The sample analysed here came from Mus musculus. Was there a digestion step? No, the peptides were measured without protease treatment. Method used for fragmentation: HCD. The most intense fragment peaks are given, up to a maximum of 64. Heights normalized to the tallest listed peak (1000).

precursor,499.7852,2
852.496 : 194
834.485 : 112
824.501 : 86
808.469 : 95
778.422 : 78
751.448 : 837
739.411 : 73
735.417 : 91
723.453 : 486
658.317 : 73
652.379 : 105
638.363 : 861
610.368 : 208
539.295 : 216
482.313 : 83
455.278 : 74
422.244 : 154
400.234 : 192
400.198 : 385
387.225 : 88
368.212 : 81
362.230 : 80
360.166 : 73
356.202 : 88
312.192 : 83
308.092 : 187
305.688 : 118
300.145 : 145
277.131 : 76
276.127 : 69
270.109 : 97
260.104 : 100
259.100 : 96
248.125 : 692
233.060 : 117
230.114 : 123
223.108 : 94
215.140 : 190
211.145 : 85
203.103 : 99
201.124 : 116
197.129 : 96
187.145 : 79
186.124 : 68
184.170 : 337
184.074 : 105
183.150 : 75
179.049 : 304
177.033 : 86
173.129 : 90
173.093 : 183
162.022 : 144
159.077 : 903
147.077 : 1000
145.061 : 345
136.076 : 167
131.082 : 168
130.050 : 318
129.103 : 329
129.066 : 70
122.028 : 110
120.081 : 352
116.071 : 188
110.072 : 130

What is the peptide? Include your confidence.
- VPRDAVITGA (99%)

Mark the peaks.
y2-H2O 129.066
y2 147.077
b2 197.129
y3-H2O 230.114
y3 248.125
b5 539.295
a6 610.368
b6 638.363
PRDAVI internal 652.379
a7 723.453
b7 751.448
a8 824.501
b8-H2O 834.485
b8 852.496

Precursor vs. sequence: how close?
Calc. m/z 499.7851, error +0.2 ppm.

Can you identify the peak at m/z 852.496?
m/z 852.496 is b8: the first 8 residues (VPRDAVIT), charge 1+.

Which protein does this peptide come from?
Cytochrome P450 3A11 (Cyp3a11, Q64459), residues 495 to 504 (not unique: other genes encoding it, 2).